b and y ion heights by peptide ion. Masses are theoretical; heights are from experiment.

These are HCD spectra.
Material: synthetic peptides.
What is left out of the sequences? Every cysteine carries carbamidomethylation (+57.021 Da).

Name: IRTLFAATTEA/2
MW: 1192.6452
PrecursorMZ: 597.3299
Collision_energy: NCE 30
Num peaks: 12
219.098 190 y2
320.145 210 y3
351.719 150 b6 2+
387.237 320 b7 2+
421.193 70 y4
437.761 80 b8 2+
631.393 380 b5
702.430 719 b6
773.467 999 b7
874.515 639 b8
975.562 549 b9
1104.605 60 b10

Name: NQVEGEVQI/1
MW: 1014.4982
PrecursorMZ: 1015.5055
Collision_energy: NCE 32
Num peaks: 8
243.109 999 b2
260.160 120 y2
342.177 559 b3
359.229 50 y3
471.220 190 b4
528.241 100 b5
657.284 240 b6
756.352 100 b7

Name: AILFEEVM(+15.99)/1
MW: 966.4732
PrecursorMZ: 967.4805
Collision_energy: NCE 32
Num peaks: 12
166.053 999 y1
185.128 519 b2
265.122 839 y2
298.213 689 b3
394.164 80 y3
445.281 130 b4
523.207 100 y4
574.324 140 b5
670.275 80 y5
703.366 260 b6
783.359 40 y6
802.435 60 b7

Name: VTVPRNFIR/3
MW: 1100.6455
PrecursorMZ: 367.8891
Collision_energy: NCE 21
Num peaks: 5
175.119 20 y1
201.123 60 b2
401.738 260 y6 2+
451.272 509 y7 2+
501.796 999 y8 2+